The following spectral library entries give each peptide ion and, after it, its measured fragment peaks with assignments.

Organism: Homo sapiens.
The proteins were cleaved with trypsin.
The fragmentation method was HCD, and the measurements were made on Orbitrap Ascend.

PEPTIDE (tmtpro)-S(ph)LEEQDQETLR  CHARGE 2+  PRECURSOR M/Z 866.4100
• 175.12=0.045 y_1
• 248.19=0.022
• 305.21=0.015 whole tag
• 374.23=0.039
• 389.25=0.025 y_3
• 487.32=0.022 b_2-98
• 616.36=0.022 b_3-98
• 629.32=0.015 y_5-17
• 646.35=0.131 y_5
• 683.37=0.030
• 745.40=0.017 b_4-98
• 761.38=0.016 y_6
• 808.41=0.069
• 808.90=0.015
• 817.42=1.000 p-98^2
• 826.42=0.213
• 857.40=0.016 p-18^2
• 889.44=0.029 y_7
• 988.49=0.055 b_6-98
• 1006.50=0.017
• 1018.48=0.041 y_8
• 1147.52=0.024 y_9
• 1245.60=0.018 b_8-98
• 1260.61=0.049 y_10
• 1329.63=0.025
• 1383.64=0.013
• 1386.65=0.032
• 1404.67=0.015
• 1455.68=0.025
• 1459.70=0.016
• 1461.69=0.024
• 1471.70=0.023
• 1472.70=0.073
• 1473.70=0.115
• 1476.71=0.055
• 1477.71=0.076
• 1478.72=0.109
• 1490.71=0.014
• 1491.71=0.021
• 1496.72=0.017
Conf.: confident, 99%